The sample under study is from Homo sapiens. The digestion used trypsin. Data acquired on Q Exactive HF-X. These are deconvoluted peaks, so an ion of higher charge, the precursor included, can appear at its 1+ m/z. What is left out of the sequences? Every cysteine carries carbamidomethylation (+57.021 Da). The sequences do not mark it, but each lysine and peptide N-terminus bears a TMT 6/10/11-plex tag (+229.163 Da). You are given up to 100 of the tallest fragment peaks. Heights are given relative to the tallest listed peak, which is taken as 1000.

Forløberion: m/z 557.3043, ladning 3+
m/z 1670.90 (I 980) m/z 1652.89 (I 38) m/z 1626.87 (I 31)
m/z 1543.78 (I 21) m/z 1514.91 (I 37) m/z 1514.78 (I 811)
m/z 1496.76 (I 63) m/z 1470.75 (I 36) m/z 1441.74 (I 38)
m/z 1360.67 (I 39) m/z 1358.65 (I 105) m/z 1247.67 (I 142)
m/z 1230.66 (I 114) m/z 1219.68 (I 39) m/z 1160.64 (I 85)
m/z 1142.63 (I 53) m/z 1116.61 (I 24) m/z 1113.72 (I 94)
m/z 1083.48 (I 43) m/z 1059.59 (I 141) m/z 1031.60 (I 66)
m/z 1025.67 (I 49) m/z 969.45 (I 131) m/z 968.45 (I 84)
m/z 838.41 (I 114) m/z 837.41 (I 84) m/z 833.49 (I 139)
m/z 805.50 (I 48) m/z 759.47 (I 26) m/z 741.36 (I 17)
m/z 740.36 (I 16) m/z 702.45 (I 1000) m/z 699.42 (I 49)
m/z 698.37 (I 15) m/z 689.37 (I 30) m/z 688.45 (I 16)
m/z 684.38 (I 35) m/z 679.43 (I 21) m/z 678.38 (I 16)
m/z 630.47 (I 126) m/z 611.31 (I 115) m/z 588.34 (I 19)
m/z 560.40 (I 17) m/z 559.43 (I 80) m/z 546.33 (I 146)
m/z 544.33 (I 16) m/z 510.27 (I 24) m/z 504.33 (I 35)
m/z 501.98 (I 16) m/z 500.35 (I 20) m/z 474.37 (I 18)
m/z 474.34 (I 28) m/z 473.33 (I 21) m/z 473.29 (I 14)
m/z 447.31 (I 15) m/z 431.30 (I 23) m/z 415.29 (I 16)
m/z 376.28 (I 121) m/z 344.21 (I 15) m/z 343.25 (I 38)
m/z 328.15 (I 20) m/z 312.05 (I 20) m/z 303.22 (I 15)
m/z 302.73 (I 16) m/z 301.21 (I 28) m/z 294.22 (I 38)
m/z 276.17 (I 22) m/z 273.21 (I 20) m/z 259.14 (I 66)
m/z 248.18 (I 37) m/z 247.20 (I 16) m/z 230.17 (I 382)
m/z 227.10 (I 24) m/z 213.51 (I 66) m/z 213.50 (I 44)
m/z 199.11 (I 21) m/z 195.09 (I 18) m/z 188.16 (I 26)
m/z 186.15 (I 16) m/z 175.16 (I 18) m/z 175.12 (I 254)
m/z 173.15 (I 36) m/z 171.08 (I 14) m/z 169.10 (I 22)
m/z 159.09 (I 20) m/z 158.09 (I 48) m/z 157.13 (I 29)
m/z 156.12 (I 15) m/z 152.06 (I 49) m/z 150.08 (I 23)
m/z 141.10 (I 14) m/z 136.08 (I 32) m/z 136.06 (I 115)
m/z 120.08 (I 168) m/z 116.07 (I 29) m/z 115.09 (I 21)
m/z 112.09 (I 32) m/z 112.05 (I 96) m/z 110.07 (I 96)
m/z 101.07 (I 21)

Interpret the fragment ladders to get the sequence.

From precursor m/z 557.3043 and charge 3+, the neutral mass comes to 1668.891 Da.

The y-ion series, read from the C-terminus, with a start of 19.018 (water plus a proton):
y1 175.12: +156.10 = R
y2 276.17: +101.05 = T
y4 510.27: +234.10 = possibly A + Y, or F + S, or H + P (order not shown)
y5 611.31: +101.04 = T
y6 740.36: +129.05 = E
y7 837.41: +97.05 = P
y8 968.45: +131.04 = M
y9 1083.48: +115.03 = D
From: last y ion; to: whole peptide (MH+); difference: 586.42 = K(+229.16) with the terminal +229.16

The b ions, taken from the N-terminus, build up from a proton (1.007):
b2 702.45: +701.44 = possibly D + K(+229.16), after taking off the terminal +229.16 (order not shown)
b3 833.49: +131.04 = M
b5 1059.59: +226.10 = possibly E + P (order not shown)
b6 1160.64: +101.05 = T
b7 1247.67: +87.03 = S
What remains between the final b ion and the whole peptide (MH+, less water)? 404.22 = residues left unassigned

b 1247.67 plus y 276.17 differs from the neutral mass plus two protons by 147.07 = F

Peptide matched to the spectrum: KDMPETSFTR, computed mass 1668.891 Da.

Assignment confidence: 99%
What each peak is: 112.09 imm(R-NH3) | 120.08 imm(F) | 158.09 y1-NH3+ | 175.12 y1+ | 230.17 cleaved tag | 259.14 y2-NH3+ | 276.17 y2+ | 294.22 b1++ | 328.15 internal PET | 510.27 y4+ | 559.43 a1+ | 611.31 y5+ | 702.45 b2+ | 740.36 y6+ | 805.50 a3+ | 833.49 b3+ | 837.41 y7+ | 968.45 y8+ | 1031.60 a5+ | 1059.59 b5+ | 1083.48 y9+ | 1142.63 b6-H2O+ | 1160.64 b6+ | 1219.68 a7+ | 1247.67 b7+